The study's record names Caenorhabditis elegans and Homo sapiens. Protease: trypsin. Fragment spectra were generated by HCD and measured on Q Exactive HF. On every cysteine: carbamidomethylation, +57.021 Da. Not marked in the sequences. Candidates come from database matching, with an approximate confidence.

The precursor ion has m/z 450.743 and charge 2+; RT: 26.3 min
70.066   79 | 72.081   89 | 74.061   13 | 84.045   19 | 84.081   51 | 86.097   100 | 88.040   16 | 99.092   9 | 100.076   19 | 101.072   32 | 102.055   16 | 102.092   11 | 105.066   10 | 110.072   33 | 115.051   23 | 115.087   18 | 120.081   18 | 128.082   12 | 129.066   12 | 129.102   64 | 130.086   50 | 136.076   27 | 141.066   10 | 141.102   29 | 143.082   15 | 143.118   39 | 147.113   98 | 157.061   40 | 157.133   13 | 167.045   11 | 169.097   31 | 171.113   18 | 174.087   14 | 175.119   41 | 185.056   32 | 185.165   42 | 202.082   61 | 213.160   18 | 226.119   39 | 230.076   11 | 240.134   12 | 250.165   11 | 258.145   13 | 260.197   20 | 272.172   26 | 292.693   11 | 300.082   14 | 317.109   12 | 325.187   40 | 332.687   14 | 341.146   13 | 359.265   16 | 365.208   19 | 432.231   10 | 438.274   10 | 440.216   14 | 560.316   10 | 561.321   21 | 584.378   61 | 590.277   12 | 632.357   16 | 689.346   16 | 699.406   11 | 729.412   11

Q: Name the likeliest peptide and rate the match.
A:
1. SNDPQVIK (prob. 0.98)

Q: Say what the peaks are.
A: imm P 70.066 | imm V 72.081 | imm Q-17 84.045 | imm K-17 84.081 | imm L/I 86.097 | imm D 88.040 | imm Q 101.072 | y1-18 129.102 | y1-17 130.086 | y1 147.113 | a2 174.087 | b2-17 185.056 | b2 202.082 | y2 260.197 | y5^2 292.693 | b3-17 300.082 | b3 317.109 | int(PQV) 325.187 | int(DPQ) 341.146 | y3 359.265 | int(PQVI) 438.274 | int(DPQV) 440.216 | y5 584.378 | y6 699.406

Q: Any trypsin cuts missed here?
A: None.